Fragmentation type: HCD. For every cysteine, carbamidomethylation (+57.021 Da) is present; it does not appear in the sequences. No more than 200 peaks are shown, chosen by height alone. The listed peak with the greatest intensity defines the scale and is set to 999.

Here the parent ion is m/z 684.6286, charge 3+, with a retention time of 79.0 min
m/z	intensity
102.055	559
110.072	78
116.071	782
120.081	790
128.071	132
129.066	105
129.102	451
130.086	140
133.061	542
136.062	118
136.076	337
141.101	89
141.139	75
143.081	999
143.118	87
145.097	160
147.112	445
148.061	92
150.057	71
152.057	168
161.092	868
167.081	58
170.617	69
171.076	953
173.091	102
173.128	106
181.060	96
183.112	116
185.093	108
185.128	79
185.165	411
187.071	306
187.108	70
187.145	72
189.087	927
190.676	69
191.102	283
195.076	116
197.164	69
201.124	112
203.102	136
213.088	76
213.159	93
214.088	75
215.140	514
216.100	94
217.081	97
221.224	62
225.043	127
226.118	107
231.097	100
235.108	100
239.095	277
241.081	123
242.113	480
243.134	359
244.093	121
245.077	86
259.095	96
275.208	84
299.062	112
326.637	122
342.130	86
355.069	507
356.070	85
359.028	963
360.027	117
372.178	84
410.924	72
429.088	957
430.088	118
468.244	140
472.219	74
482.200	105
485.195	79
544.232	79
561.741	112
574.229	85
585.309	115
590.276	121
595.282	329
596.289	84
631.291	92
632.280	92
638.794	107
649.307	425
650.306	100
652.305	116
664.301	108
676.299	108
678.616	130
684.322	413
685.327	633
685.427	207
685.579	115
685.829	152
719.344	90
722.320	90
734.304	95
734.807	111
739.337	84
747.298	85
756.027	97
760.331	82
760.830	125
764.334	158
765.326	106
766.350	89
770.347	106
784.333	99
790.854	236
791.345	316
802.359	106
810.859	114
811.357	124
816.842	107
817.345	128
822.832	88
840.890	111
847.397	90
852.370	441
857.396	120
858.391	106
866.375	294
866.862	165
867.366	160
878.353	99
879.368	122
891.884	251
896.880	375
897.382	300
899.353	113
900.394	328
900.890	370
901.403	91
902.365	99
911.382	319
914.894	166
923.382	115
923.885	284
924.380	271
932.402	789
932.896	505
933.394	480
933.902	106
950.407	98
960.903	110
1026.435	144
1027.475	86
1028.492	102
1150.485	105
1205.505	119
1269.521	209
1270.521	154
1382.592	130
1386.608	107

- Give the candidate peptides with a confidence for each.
  STAGDTHLGGEDFDNRM[+15.9949]VN, probability 99%

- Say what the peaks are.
  133.061 (y1 +N), 649.307 (y5), 764.334 (y6 +D), 1269.521 (y11), 1382.592 (y12 +L), 760.331 (y13²⁺ +H), 810.859 (y14²⁺ +T), 896.880 (y16²⁺ +GD), 932.402 (y17²⁺ +A), 189.087 (b2 +ST), 1026.435 (b11), 585.309 (y5-CH4SO), 632.280 (y5-NH3), 747.298 (y6-NH3), 900.394 (y17-CH4SO²⁺), 923.382 (y17-H2O²⁺), 923.885 (y17-NH3²⁺), 171.076 (b2-H2O), 242.113 (b3-H2O), 326.637 (b7-H2O²⁺), 902.365 (b17-NH3²⁺), 161.092 (a2), 678.616 (prec-H2O³⁺), 244.093 (int. AGD), 102.055 (Imm-E), 110.072 (Imm-H), 120.081 (Imm-F), 650.306 (y5 M+1), 760.830 (y13²⁺ M+1), 811.357 (y14²⁺ M+1), 897.382 (y16²⁺ M+1), 900.890 (y17-CH4SO²⁺ M+1), 924.380 (y17-NH3²⁺ M+1), 932.896 (y17²⁺ M+1), 933.394 (y17²⁺ M+2), 933.902 (y17²⁺ M+3), 1270.521 (y11 M+1)